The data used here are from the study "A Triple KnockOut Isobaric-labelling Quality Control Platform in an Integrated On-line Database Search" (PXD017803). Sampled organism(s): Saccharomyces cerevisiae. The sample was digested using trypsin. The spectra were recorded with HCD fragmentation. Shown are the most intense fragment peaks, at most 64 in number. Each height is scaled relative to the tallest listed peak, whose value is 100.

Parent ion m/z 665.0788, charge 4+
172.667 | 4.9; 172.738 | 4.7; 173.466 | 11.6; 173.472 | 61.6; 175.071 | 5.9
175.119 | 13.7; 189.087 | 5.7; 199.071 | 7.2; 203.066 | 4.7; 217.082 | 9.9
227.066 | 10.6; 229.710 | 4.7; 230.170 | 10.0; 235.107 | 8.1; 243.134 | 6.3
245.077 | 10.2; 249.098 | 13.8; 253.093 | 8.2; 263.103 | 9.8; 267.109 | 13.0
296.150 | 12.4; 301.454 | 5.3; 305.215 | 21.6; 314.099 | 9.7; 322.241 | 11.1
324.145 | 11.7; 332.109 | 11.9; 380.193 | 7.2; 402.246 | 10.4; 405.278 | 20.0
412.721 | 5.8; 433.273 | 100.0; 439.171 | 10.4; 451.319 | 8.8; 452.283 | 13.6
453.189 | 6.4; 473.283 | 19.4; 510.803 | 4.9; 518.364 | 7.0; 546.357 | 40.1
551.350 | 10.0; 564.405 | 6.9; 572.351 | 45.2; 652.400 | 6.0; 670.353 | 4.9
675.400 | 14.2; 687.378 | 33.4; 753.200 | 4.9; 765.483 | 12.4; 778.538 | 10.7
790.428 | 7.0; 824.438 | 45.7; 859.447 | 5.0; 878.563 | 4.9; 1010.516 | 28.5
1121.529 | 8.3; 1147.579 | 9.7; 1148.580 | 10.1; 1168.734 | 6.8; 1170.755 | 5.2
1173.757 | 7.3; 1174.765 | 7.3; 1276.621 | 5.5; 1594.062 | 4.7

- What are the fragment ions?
  175.071: int DS-CO | 175.119: y1 | 189.087: int SE-CO | 199.071: int SE-H2O | 203.066: int DS | 217.082: int SE | 227.066: int ED-H2O | 235.107: int DF-CO | 243.134: int LE | 245.077: int ED | 249.098: int EH-H2O | 253.093: int HD | 263.103: int DF | 267.109: int EH | 296.150: int HW-CO | 305.215: cleaved tag | 314.099: int EDS-H2O | 324.145: int HW | 332.109: int EDS | 380.193: int LEH | 402.246: y4 | 405.278: a1 | 412.721: y8^2 | 433.273: b1 | 439.171: int WHD | 453.189: int EHW | 473.283: y5 | 518.364: a2 | 546.357: b2 | 572.351: y6 | 670.353: y7-NH3 | 675.400: b3 | 687.378: y7 | 790.428: b4 | 824.438: y8 | 859.447: b5-H2O | 1010.516: y9 | 1121.529: b7 | 1147.579: y10 | 1148.580: y10 iso1 | 1276.621: y11

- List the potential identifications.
  [+304.2054]-QLEDSEDFLEHWHDVAGGIR
Confidence in the match: secure

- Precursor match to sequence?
  m/z calculated: 665.0779. Resulting error: +1.4 ppm.

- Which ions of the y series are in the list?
  y1, y4, y5, y6, y7, y8, y9, y10 and y11.

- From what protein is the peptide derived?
  Glutathione S-transferase omega-like 2 (ECM4, P36156), residues 87 to 106.